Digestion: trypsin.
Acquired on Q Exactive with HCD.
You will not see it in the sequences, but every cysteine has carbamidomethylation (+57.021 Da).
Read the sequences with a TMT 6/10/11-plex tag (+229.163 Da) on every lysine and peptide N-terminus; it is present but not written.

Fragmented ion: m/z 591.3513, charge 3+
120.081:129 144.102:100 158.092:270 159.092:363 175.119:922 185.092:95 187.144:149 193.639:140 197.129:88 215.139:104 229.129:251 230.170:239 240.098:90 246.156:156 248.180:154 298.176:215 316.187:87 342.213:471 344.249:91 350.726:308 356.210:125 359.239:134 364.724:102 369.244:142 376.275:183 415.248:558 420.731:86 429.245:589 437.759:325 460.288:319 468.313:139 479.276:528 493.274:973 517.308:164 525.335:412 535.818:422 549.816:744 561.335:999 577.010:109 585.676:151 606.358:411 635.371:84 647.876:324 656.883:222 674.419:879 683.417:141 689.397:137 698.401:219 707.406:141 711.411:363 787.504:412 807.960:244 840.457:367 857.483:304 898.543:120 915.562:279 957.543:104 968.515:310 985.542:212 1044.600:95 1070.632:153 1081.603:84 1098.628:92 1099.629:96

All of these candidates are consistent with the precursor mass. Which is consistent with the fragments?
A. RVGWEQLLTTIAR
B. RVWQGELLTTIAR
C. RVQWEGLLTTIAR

A fits best. Matched b and y ion counts: 20 for A, 15 for B and 15 for C.

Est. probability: 99%
Peak annotations:
561.335,y5+
493.274,b6++
175.119,y1+
674.419,y6+
549.816,b7++
429.245,b5++
342.213,y3-NH3+
787.504,y7+
525.335,b3-NH3+
606.358,b8++
840.457,b5-NH3+
159.092,immonium W
711.411,b4-NH3+
647.876,b9-H2O++
460.288,y4+
968.515,b6-NH3+
857.483,b5+
915.562,y8+
158.092,y1-NH3+
229.129,y2-NH3+
230.170,cleaved tag
656.883,b9++
698.401,b10-H2O++
298.176,internal-LTT-H2O
985.542,b6+
246.156,y2+
1070.632,a7+
585.676,precursor-NH3+++
187.144,internal-LT-CO
707.406,b10++
193.639,b1++
468.313,b2-NH3+
359.239,y3+
356.210,b4-NH3++
898.543,y8-NH3+
957.543,a6+
215.139,internal-LT
364.724,b4++
1099.629,b7+ M+1
1044.600,y9+
1098.628,b7+
197.129,internal-LT-H2O
316.187,internal-LTT
420.731,b5-NH3++
1081.603,b7-NH3+